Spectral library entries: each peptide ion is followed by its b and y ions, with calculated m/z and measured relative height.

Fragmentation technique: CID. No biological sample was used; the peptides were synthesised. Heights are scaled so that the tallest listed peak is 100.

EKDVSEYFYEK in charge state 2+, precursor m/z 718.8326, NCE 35
258.145;7 = b2, 276.155;4 = y2, 344.661;1 = b6²⁺, 373.172;4 = b3, 426.193;11 = b7²⁺, 439.219;12 = y3
472.240;8 = b4, 586.287;16 = y4, 590.264;1 = y9²⁺, 654.311;21 = y10²⁺, 688.315;4 = b6, 749.350;31 = y5
851.378;2 = b7, 878.393;25 = y6, 965.425;100 = y7, 998.447;5 = b8, 1064.494;30 = y8, 1161.510;5 = b9
1179.520;73 = y9, 1290.552;10 = b10

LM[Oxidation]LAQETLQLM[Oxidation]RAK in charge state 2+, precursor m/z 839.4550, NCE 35
634.370;50 = y5, 709.395;100 = y12²⁺, 762.429;100 = y6, 766.402;50 = b13²⁺, 782.913;50 = y13²⁺, 976.561;100 = y8
1105.603;50 = y9, 1233.662;50 = y10

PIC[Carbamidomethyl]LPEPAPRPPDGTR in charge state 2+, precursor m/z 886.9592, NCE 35
333.188;36 = y3, 371.175;8 = b3, 448.215;5 = y4, 483.759;1 = y9²⁺, 484.259;7 = b4, 532.286;13 = y10²⁺
545.268;3 = y5, 581.312;1 = b5, 596.807;1 = y11²⁺, 614.829;1 = b11²⁺, 642.321;8 = y6, 645.333;7 = y12²⁺
701.875;13 = y13²⁺, 710.354;9 = b6, 720.869;4 = b13²⁺, 749.380;3 = b14²⁺, 781.891;8 = y14²⁺, 798.422;4 = y7
799.903;3 = b15²⁺, 807.407;3 = b7, 838.433;7 = y15²⁺, 878.444;42 = b8, 966.512;1 = y9, 1063.564;13 = y10
1131.598;16 = b10, 1228.651;5 = b11, 1289.660;5 = y12, 1440.730;100 = b13, 1497.752;1 = b14, 1598.800;5 = b15

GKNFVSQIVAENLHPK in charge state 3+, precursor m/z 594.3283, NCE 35
186.124;5 = b2, 244.166;12 = y2, 300.167;3 = b3, 304.679;1 = y5²⁺, 369.201;2 = y6²⁺, 381.224;7 = y3
404.719;8 = y7²⁺, 437.743;7 = b8²⁺, 447.235;5 = b4, 454.253;8 = y8²⁺, 487.277;6 = b9²⁺, 494.309;7 = y4
510.795;7 = y9²⁺, 522.795;6 = b10²⁺, 546.303;11 = b5, 574.825;10 = y10²⁺, 608.352;12 = y5, 618.341;13 = y11²⁺
633.336;4 = b6, 644.338;6 = b12²⁺, 667.875;13 = y12²⁺, 700.880;6 = b13²⁺, 737.394;24 = y6, 741.409;27 = y13²⁺
761.394;19 = b7, 769.410;53 = b14²⁺, 798.431;100 = y14²⁺, 808.431;47 = y7, 817.936;6 = b15²⁺, 862.478;3 = y15²⁺
874.478;19 = b8, 907.500;22 = y8, 973.547;5 = b9, 1020.584;3 = y9, 1044.584;1 = b10, 1235.674;1 = y11

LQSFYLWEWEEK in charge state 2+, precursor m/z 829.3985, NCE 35
242.150;9 = b2, 276.155;6 = y2, 329.182;7 = b3, 405.198;11 = y3, 476.250;5 = b4, 510.245;3 = y7²⁺
591.277;43 = y4, 639.314;12 = b5, 665.311;7 = y9²⁺, 708.827;3 = y10²⁺, 720.320;52 = y5, 752.398;22 = b6
772.856;5 = y11²⁺, 906.399;92 = y6, 938.477;13 = b7, 1019.483;55 = y7, 1067.520;13 = b8, 1182.547;53 = y8
1253.599;8 = b9, 1329.615;22 = y9, 1382.642;6 = b10, 1416.647;100 = y10, 1511.684;6 = b11